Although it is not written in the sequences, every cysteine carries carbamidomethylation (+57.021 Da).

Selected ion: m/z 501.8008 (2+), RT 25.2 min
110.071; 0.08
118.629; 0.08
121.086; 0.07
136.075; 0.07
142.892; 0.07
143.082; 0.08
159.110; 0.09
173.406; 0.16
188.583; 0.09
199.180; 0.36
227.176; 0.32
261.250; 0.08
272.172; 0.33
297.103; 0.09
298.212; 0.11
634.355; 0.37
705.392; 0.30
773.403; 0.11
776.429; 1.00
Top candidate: LLAAGTLTSR 0.80 / something unlisted 0.20
Annotation: 143.082 int. AA, 199.180 a_2, 227.176 b_2, 298.212 b_3, 634.355 y_6, 705.392 y_7, 776.429 y_8

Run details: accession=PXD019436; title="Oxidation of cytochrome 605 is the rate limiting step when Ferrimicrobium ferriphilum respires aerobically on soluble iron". The biological material was derived from Ferrimicrobium acidiphilum DSM 19497. Conditions of this sample: strain: DSM 19497; material: cells. The peptides result from digestion with trypsin. Mass spectrometer: Orbitrap Fusion. Fragmentation method: HCD.